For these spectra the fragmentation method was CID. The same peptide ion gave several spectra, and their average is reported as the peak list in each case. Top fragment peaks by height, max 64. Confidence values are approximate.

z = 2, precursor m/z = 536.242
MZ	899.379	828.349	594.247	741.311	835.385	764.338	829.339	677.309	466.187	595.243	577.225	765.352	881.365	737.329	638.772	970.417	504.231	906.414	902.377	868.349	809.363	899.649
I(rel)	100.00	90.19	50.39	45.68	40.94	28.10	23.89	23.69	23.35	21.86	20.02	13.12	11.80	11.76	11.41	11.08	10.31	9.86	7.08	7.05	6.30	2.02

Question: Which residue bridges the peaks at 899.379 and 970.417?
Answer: A difference of 71.038 is observed; it matches alanine (A), residue mass 71.037.

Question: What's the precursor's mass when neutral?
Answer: (m/z − 1.00728) × 2 = 1070.469 Da.

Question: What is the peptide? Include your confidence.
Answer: TAASFQDM[+15.9949]GK (confident)

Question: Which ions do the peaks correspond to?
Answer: y8 at 899.379 | y7 at 828.349 | y5 at 594.247 | y6 at 741.311 | y8-64 at 835.385 | y7-64 at 764.338 | y7 13C at 829.339 | y6-64 at 677.309 | y4 at 466.187 | y5 13C at 595.243 | y5-17 at 577.225 | y7-64 13C at 765.352 | y8-18 at 881.365 | y9 at 970.417 | prec-64^2 at 504.231 | y9-64 at 906.414 | b8 at 868.349